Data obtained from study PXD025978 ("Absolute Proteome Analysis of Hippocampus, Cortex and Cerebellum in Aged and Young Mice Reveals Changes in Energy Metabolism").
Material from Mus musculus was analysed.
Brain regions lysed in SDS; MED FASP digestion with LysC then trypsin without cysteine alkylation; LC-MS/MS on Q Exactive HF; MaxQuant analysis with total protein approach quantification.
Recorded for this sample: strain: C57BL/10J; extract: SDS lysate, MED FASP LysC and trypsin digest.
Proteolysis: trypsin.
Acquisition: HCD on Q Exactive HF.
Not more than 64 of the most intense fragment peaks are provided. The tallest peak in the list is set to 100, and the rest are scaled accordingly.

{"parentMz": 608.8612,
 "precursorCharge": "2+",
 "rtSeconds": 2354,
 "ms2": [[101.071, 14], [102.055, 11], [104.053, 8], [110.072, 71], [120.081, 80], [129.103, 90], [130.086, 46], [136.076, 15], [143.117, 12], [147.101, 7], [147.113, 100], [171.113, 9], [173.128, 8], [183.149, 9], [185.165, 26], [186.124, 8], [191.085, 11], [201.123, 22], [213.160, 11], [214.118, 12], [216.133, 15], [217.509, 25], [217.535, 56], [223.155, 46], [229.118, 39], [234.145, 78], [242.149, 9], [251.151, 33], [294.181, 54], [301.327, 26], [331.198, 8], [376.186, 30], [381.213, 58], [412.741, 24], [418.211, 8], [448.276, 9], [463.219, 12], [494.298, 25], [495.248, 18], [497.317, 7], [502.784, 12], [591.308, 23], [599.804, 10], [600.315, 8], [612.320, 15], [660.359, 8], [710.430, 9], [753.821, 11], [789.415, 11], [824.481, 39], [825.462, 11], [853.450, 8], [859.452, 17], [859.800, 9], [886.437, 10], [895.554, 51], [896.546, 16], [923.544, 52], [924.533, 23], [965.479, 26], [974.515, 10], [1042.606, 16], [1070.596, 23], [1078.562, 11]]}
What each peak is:
- 147.11: y1
- 294.18: y2
- 502.78: y8^2
- 213.16: b2
- 497.32: b4
- 710.43: b6
- 824.48: b7
- 412.74: b7^2
- 923.54: b8
- 129.10: y1-18
- 130.09: y1-17
- 185.17: a2
- 101.07: Q immonium
- 120.08: F immonium
Sequence: LVQRNVNVFK (0.99)
Chemical formula: C55H93N17O14
Cleavages seen: 6 of 9
Species: Mus musculus
Specificity: one end was not made by the enzyme
Stretches of unproven order: L1-V2, Q3-R4, N5-V6